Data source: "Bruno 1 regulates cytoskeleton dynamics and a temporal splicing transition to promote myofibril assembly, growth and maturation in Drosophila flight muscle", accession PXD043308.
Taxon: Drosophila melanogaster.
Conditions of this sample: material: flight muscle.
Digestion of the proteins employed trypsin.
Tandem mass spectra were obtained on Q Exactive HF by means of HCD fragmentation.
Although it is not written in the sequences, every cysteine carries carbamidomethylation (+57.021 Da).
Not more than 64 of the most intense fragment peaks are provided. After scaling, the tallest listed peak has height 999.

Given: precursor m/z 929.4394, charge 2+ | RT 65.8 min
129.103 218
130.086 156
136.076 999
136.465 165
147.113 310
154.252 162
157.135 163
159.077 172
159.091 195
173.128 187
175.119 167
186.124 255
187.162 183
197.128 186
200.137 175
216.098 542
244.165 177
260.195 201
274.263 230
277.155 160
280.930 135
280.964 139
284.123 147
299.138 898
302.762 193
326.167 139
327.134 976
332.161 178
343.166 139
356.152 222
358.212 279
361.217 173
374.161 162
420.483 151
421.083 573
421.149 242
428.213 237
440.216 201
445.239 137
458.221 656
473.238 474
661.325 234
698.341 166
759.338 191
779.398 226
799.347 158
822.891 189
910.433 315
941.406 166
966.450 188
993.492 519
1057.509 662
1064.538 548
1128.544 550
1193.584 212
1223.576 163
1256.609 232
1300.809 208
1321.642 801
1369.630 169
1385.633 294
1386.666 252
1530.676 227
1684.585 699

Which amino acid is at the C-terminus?
Lysine [K].

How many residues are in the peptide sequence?
Residues: 17.

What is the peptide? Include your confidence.
SATNVEQAFMTM(+15.99)AAEIK - 98%

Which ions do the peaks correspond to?
y1+	147.113
y2+	260.195
y7+	779.398
y8+	910.433
y9+	1057.509
y10+	1128.544
y11+	1256.609
y12+	1385.633
b2+	159.077
b4+	374.161
b5+	473.238
y1-H2O+	129.103
y1-NH3+	130.086
y6-NH3+	661.325
y12-CH4SO+	1321.642
b4-H2O+	356.152
a5+	445.239
int. VEQA	428.213